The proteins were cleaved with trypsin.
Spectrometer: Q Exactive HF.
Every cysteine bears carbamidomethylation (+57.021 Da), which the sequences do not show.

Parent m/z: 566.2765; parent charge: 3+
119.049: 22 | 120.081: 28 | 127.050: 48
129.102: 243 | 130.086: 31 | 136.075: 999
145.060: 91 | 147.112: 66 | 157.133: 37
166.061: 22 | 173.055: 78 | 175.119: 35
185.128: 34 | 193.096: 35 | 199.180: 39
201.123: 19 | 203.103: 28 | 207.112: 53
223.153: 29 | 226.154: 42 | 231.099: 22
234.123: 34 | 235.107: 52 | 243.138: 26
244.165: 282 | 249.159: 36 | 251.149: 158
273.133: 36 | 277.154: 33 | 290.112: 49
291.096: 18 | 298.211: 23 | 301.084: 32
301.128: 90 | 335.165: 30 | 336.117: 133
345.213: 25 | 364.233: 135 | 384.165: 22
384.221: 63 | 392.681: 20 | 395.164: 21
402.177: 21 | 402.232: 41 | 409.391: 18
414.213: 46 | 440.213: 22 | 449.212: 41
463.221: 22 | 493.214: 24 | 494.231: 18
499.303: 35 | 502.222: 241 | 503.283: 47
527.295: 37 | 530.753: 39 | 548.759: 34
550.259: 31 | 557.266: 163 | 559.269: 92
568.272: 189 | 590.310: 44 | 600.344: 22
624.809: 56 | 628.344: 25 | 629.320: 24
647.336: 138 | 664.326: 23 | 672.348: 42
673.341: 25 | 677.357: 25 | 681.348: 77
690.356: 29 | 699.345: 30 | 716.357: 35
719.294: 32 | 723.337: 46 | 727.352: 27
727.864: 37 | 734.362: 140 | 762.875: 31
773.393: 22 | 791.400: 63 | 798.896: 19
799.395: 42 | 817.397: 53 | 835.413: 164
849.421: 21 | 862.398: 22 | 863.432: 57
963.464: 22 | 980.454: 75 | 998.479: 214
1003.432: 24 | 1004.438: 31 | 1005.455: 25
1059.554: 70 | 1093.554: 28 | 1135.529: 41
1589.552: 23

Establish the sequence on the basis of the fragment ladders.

The precursor ion at m/z 566.2765 carries charge 3+, so its neutral mass is 1695.808 Da.

y ladder from the C-terminus, baseline water + proton = 19.018:
y1 147.112: +128.094 = K
y2 244.165: +97.053 = P
y3 345.213: +101.048 = T
y4 402.232: +57.019 = G
y5 503.283: +101.051 = T
y6 590.310: +87.027 = S
y7 647.336: +57.026 = G
y8 734.362: +87.026 = S
y9 835.413: +101.051 = T
y10 998.479: +163.066 = Y
y11 1135.529: +137.050 = H
From the last y ion to the intact peptide (MH+): 561.29 = a gap of unknown composition

Here is the b series, read from the N-terminus and starting from a proton (1.007):
b2 173.055: +172.048 = a gap consistent with D + G
b3 336.117: +163.062 = Y
b? 699.345: +363.228 = a gap of unknown composition
b? 862.398: +163.053 = Y
b? 963.464: +101.066 = T

Given the precursor mass, the b ion at 336.117 and the y ion at 1135.529 break bonds that are 226.18 apart: a mass that would fit L/I + L/I

Combined: (172.048 Da)Y(226.18 Da)HYTSGSTGTPK. These steps give only the mass of each gap.

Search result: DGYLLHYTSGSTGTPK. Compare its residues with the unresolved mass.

- DG: calculated 172.048, observed 172.048
- LL: calculated 226.168, observed 226.18
The whole peptide comes to 1695.810 Da, against 1695.808 measured.

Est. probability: 0.99
Matched peaks:
* 136.075 = imm Y
* 244.165 = y2
* 129.102 = y1-H2O
* 998.479 = y10
* 568.272 = y11^2
* 835.413 = y9
* 251.149 = int. LH
* 734.362 = y8
* 647.336 = y7
* 364.233 = int. LLH
* 336.117 = b3
* 559.269 = y11-H2O^2
* 145.060 = a2
* 301.128 = int. HY
* 173.055 = b2
* 681.348 = y13^2
* 980.454 = y10-H2O
* 147.112 = y1
* 791.400 = y15^2
* 384.221 = y4-H2O
* 624.809 = y12^2
* 817.397 = y9-H2O
* 503.283 = y5
* 414.213 = int. LHY
* 590.310 = y6
* 226.154 = y2-H2O
* 672.348 = y13-H2O^2
* 402.232 = y4
* 1135.529 = y11
* 527.295 = int. YLLH
* 273.133 = int. HY-CO
* 249.159 = int. YL-CO
* 716.357 = y8-H2O
* 277.154 = int. YL
* 762.875 = y14^2
* 130.086 = y1-NH3
* 699.345 = b6
* 223.153 = int. LH-CO
* 243.138 = y5-H2O^2
* 345.213 = y3
* 629.320 = y7-H2O
* 862.398 = b7
* 384.165 = int. HYT-H2O
* 963.464 = b8
* 402.177 = int. HYT